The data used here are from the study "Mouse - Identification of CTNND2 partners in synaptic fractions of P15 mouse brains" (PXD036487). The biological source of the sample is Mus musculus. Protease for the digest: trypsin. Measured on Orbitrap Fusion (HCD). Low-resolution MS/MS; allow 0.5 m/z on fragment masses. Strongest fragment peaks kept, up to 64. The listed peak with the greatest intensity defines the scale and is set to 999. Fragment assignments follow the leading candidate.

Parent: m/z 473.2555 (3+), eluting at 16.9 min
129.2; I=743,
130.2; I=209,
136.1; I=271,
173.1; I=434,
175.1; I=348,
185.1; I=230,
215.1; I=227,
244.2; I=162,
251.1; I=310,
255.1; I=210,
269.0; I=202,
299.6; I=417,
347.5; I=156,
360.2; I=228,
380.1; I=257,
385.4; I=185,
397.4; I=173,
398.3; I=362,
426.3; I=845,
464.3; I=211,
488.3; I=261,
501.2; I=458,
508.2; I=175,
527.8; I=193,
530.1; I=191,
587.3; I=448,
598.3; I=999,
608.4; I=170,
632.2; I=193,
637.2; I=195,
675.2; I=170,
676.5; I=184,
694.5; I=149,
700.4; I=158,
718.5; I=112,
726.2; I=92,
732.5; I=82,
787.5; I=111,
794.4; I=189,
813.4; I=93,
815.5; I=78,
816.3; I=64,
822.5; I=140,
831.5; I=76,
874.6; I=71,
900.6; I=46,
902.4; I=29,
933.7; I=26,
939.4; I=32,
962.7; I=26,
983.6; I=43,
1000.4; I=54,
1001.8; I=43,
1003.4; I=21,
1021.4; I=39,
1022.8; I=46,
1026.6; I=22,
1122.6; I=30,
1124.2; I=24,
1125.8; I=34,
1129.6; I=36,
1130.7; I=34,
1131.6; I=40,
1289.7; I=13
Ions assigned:
* 175.1 = y1
* 360.2 = y3
* 488.3 = y4
* 587.3 = y5
* 700.4 = y6
* 787.5 = y7
* 874.6 = y8
* 1021.4 = y9
* 1122.6 = y10
* 397.4 = b4
* 718.5 = b7
* 831.5 = b8
* 530.1 = b10^2+
* 385.4 = y7-H2O^2+
* 813.4 = b8-H2O
Candidate: HSATFSSIVKGQR - 0.99
Cleavages seen: 9 of 12 | Protein's organism: Mus musculus | Neutral mass: 1416.745 Da